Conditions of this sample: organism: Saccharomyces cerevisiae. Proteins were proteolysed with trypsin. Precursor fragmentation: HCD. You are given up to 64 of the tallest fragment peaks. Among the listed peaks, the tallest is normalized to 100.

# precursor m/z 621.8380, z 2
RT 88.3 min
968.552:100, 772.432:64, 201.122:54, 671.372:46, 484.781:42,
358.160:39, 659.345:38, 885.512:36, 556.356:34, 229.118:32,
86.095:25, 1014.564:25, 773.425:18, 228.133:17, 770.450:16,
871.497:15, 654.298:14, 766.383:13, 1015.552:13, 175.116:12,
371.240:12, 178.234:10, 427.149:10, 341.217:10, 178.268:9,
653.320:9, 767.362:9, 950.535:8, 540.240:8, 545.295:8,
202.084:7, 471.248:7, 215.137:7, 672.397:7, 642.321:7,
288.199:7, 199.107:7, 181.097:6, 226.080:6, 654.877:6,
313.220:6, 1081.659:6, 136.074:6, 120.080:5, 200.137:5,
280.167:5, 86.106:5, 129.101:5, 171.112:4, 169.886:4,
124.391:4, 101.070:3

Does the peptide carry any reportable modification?
No, nothing to report.

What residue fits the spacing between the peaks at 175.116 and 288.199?
The two peaks differ by 113.083; this matches leucine or isoleucine (L/I), residue mass 113.084.

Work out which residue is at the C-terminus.
The residue is arginine (R).

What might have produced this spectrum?
DLEIINQELR - very high

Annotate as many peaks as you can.
86.095 = immonium L/I | 101.070 = immonium Q | 175.116 = y1 | 200.137 = internal-IN-CO | 201.122 = a2 | 228.133 = internal-IN | 229.118 = b2 | 288.199 = y2 | 341.217 = internal-IIN | 358.160 = b3 | 471.248 = b4 | 545.295 = y4 | 642.321 = y5-NH3 | 659.345 = y5 | 772.432 = y6 | 885.512 = y7 | 1014.564 = y8

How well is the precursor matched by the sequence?
The theoretical m/z is 621.8381, which gives an error of -0.1 ppm.